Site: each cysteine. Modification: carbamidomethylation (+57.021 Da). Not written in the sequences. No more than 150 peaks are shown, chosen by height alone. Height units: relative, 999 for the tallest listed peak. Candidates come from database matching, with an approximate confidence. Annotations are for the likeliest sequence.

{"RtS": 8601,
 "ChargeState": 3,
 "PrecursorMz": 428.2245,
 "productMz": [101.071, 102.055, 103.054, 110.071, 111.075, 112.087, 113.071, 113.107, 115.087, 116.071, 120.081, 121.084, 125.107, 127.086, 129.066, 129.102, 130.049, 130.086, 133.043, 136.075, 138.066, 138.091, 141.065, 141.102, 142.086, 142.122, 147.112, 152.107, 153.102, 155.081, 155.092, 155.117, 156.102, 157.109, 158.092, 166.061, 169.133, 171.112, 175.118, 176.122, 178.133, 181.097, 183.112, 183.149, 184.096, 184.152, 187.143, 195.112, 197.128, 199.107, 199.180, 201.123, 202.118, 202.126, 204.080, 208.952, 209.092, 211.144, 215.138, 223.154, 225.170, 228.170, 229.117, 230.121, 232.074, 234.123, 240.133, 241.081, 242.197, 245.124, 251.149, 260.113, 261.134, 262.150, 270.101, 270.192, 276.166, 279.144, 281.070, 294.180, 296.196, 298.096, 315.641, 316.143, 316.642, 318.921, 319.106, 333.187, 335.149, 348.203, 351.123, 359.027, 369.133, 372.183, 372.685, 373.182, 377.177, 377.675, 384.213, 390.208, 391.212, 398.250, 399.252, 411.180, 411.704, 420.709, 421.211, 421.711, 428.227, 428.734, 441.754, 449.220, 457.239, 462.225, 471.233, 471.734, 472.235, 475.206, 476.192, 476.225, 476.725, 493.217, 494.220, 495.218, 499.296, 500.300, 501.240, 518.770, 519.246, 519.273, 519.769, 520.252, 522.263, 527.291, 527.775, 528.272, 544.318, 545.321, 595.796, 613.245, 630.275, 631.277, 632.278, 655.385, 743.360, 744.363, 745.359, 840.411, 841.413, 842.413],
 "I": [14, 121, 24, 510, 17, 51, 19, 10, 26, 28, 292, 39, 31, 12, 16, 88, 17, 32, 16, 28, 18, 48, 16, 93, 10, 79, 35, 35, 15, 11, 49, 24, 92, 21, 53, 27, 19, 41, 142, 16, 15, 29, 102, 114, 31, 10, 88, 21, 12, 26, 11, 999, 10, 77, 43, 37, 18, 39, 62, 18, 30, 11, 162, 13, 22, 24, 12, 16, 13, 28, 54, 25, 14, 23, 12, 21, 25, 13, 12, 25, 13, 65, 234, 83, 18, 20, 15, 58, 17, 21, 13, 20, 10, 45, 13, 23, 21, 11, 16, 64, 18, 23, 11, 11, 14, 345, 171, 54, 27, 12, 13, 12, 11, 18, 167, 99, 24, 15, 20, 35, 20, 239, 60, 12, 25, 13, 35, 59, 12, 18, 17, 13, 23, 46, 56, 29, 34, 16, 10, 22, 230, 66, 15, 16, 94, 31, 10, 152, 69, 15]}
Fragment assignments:
- a2, 201.123
- Imm-H, 110.071
- y7^2, 420.709
- y4, 493.217
- y5^2, 315.641
- y5, 630.275
- y7^2 iso1, 421.211
- y8^2, 471.233
- b2, 229.117
- y7, 840.411
- y1, 175.118
- int(PL-CO), 183.149
- y8^2 iso1, 471.734
- y6, 743.360
- int(LT-CO), 187.143
- y5^2 iso1, 316.143
- a2 iso1, 202.126
- y7 iso1, 841.413
- y5 iso1, 631.277
- int(HC), 298.096
- int(LT), 215.138
- y4 iso1, 494.220
- y9-H2O^2, 518.770
- y3, 333.187
- y9^2, 527.775
- int(LH), 251.149
- y7^2 iso2, 421.711
- y1-NH3, 158.092
- Imm-R-NH3, 112.087
- y6^2, 372.183
- int(CA-CO), 204.080
- int(TP-CO), 171.112
- int(PL), 211.144
- y6 iso1, 744.363
- y9^2 iso1, 528.272
- int(TP-H2O), 181.097
- y2-NH3, 245.124
- int(TP), 199.107
- y8^2 iso2, 472.235
- y2, 262.150
- int(CA), 232.074
- y5-NH3, 613.245
- y1-H2O, 157.109
- int(PLH), 348.203
- y4-NH3, 476.192
- int(LH-CO), 223.154
- y5^2 iso2, 316.642
- y8-H2O^2, 462.225
- y9-H2O^2 iso1, 519.273
- Imm-H iso1, 111.075
- Imm-C(cam), 133.043
- y1 iso1, 176.122
- y7 iso2, 842.413
- int(CAS), 319.106
- y5 iso2, 632.278
- y4-H2O, 475.206
- y7-H2O^2, 411.704
- b2 iso1, 230.121
- y6^2 iso1, 372.685
- int(LT-H2O), 197.128
- int(HC-CO), 270.101
- int(LHC), 411.180
- int(PL-CO) iso1, 184.152
- int(HCA), 369.133
- y6 iso2, 745.359
Likeliest peptide: DLLTPLHCASR [99%]
Elemental formula: C54H91N17O17S; Monoisotopic mass: 1281.6500 Da; Explained intensity: 68%; Measured neutral mass: 1281.652 Da; Stretches of unproven order: D1-L2
Looks chimeric with: RIQEKEEEFENTR, charge 4, m/z 427.71; its peaks: b2 270.192, y2 276.166, y3 390.208, b3 398.250, b4 527.291, b5 655.385

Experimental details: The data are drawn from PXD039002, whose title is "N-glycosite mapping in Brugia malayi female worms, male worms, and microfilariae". The sample analysed here came from Brugia malayi. The study maps N-linked glycosylation sites across the proteome of the filarial parasite Brugia malayi at three host stages: adult female worms, adult male worms and microfilariae. Tryptic peptides were deglycosylated with PNGase F in 18O water, either without enrichment (total) or after Fbs1-GYR enrichment of N-glycopeptides. Each stage sample was a pooled lysate analysed in technical triplicate. Experimental condition: material: whole worms; time: adult male; treatment: PNGase F deglycosylation in 18O water; extract: total tryptic peptides (no enrichment). Proteolytic enzyme: trypsin. Instrument of acquisition: Q Exactive.